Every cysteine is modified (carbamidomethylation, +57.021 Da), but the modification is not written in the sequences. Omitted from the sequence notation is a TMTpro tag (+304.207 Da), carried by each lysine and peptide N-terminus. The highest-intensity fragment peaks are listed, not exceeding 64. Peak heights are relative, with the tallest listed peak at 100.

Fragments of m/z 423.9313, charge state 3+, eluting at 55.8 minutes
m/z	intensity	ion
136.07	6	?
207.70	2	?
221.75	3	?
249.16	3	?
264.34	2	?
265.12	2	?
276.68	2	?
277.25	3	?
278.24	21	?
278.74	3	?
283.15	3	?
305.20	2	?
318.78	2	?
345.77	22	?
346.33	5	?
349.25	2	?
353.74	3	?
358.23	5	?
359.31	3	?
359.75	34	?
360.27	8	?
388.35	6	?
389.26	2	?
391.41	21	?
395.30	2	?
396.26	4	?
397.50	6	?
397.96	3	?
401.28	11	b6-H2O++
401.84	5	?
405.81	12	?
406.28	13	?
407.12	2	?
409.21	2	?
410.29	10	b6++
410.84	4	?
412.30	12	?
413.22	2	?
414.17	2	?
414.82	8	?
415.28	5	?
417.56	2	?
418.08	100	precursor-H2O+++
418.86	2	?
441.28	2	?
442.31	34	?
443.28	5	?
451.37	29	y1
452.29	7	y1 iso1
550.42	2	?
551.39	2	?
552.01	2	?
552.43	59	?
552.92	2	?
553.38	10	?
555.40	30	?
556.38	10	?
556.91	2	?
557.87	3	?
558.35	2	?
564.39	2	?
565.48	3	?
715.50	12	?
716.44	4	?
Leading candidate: AMGAALK 75%; or something else 25%

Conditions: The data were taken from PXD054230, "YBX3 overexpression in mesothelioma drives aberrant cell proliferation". The sample under study is from Homo sapiens. Proteolytic enzyme: trypsin. Instrument = Orbitrap Fusion Lumos; fragmentation = CID. Fragment masses are of low resolution, good to about 0.5 m/z.